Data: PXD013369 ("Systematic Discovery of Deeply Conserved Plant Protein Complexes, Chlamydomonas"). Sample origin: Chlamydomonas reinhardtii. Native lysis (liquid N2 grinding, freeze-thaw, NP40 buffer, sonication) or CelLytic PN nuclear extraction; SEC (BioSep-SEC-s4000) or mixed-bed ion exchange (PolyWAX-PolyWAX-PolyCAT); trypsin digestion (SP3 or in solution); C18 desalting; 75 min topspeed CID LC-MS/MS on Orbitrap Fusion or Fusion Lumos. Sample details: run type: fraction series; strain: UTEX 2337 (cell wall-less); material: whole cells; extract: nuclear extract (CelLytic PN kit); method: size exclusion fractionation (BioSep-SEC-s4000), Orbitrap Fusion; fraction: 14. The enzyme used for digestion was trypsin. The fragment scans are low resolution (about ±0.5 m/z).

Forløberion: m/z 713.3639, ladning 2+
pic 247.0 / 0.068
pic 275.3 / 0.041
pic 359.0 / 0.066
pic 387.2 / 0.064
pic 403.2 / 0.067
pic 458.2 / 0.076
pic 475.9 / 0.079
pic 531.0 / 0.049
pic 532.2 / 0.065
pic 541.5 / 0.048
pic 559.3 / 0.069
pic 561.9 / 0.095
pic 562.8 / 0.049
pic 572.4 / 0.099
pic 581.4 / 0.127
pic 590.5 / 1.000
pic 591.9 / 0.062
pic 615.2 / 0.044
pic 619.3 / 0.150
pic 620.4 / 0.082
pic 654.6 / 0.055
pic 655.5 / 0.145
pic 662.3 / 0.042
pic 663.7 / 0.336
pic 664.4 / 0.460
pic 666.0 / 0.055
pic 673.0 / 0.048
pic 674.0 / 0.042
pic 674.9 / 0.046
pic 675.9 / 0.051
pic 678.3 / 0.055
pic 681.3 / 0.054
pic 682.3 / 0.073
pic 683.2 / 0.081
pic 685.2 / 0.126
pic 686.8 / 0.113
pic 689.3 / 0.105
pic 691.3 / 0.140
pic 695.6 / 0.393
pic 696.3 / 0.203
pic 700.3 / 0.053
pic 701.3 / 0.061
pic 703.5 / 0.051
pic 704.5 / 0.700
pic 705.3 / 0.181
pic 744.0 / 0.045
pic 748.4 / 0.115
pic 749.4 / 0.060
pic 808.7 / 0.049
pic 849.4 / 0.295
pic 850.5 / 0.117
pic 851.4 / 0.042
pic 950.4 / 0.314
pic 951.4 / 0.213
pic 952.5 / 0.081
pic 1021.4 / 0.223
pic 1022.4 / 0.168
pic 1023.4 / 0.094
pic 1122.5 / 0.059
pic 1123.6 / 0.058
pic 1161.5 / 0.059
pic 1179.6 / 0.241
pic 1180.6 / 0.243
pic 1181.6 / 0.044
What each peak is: 590.5 -> y11++; 704.5 -> parent-H2O++; 663.7 -> y12++; 950.4 -> y8+; 849.4 -> y7+; 1179.6 -> y11+; 1021.4 -> y9+; 951.4 -> y8+ iso1; 1022.4 -> y9+ iso1; 619.3 -> y5+; 581.4 -> y11-H2O++; 850.5 -> y7+ iso1; 748.4 -> y6+; 561.9 -> y10++; 458.2 -> b5-H2O+; 559.3 -> b6-H2O+; 247.0 -> b2+; 403.2 -> y3+; 532.2 -> y4+; 387.2 -> b4-H2O+; 749.4 -> y6+ iso1; 1161.5 -> y11-H2O+; 1122.5 -> y10+; 678.3 -> b7+; 275.3 -> y2+
Match: VFGTATTESEQKK (confident)
Formula: C61H100N16O23
Mass error: -1.0 ppm
Matched intensity: 56%
Protein match: Large ribosomal subunit protein uL4 C-terminal domain-containing protein (CHLRE_09g397697v5, A8J0I0)
Location: 263-275
Precursor neutral mass: 1424.713 Da
Residues whose order the peaks leave open: none